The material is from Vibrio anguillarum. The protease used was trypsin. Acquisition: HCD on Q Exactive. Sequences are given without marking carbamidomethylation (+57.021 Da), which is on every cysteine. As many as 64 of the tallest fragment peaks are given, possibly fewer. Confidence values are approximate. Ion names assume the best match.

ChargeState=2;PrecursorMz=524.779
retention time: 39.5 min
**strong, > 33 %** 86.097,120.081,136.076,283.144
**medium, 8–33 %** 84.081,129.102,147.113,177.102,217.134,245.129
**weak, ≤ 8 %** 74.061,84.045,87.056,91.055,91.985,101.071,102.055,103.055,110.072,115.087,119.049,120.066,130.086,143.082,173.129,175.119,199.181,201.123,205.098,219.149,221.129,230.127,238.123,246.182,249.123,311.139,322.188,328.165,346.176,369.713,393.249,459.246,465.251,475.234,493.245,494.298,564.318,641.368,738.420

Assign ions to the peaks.
147.11 → y1 +K
246.18 → y2 +V
393.25 → y3 +F
494.30 → y4 +T
641.37 → y5 +F
738.42 → y6 +P
369.71 → y6²⁺
311.14 → b2 +YF
129.10 → y1-H2O
130.09 → y1-NH3
283.14 → a2
217.13 → internal-FP-CO
221.13 → internal-FT-CO
245.13 → internal-FP
249.12 → internal-FT
328.17 → internal-PFT-H2O
346.18 → internal-PFT
493.25 → internal-FPFT
74.06 → imm T
84.08 → imm K-NH3
120.08 → imm F
136.08 → imm Y

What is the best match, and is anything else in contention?
YFPFTFVK
Match confidence: high

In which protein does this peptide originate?
Amino acid ABC transporter substrate-binding protein (EAY07_10195, A0AAW4ANM2), residues 33 to 40; the same sequence is also encoded elsewhere (other genes: 2).

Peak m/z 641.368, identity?
m/z 641.368 is labelled y5, which refers to the last 5 residues (FTFVK), charge 1+.